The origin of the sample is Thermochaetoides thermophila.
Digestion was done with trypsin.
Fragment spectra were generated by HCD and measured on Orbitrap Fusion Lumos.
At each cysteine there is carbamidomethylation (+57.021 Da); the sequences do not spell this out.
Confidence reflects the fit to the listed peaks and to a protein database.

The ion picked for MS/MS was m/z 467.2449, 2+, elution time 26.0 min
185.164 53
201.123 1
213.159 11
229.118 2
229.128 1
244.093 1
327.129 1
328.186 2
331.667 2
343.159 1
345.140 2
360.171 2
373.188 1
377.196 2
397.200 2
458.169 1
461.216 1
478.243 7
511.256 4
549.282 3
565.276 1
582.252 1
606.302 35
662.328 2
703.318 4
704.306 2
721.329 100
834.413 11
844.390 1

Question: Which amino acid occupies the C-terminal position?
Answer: The residue is arginine (R).

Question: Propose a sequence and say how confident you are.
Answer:
1. VIDGATMAR (prob. 99%)

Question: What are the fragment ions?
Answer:
  377.196 y3
  478.243 y4
  549.282 y5
  606.302 y6
  721.329 y7
  834.413 y8
  213.159 b2
  328.186 b3
  229.128 y2-NH3
  360.171 y3-NH3
  461.216 y4-NH3
  703.318 y7-H2O
  704.306 y7-NH3
  185.164 a2
  201.123 ID-CO internal
  229.118 ID internal
  244.093 DGA internal
  345.140 DGAT internal

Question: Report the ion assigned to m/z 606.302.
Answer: That peak, m/z 606.302, is y6: the last 6 residues (GATMAR), charge 1+.

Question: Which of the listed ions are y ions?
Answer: y3, y4, y5, y6, y7 and y8.

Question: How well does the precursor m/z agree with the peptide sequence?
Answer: The expected m/z is 467.2448, making the error +0.3 ppm.

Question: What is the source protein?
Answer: Dihydrolipoamide acetyltransferase component of pyruvate dehydrogenase complex (CTHT_0009610, G0S0D3, Chaetomium thermophilum), residues 484 to 492.